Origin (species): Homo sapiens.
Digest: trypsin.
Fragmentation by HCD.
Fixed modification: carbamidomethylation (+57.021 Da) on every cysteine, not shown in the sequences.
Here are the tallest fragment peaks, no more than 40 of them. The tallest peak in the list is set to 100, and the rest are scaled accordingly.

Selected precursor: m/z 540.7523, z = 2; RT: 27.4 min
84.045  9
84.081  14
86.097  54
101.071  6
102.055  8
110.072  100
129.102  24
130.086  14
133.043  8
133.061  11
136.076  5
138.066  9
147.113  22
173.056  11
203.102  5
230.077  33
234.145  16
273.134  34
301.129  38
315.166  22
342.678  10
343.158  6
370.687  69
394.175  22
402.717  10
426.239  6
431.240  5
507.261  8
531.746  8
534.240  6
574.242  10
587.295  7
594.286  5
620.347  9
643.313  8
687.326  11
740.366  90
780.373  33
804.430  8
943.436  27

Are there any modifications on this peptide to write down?
None.

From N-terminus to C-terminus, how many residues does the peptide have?
The peptide has 8 residues.

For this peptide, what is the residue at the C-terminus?
Lysine, i.e. K.

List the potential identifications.
1. HYCLLCSK	0.99

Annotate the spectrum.
84.081 imm K-17
86.097 imm L/I
110.072 imm H
129.102 y1-18
130.086 y1-17
133.043 imm C(cam)
136.076 imm Y
147.113 y1
234.145 y2
273.134 a2
301.129 b2
394.175 y3
507.261 y4
531.746 p-18^2+
574.242 b4
620.347 y5
687.326 b5
780.373 y6
943.436 y7

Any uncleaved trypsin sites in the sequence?
No missed sites.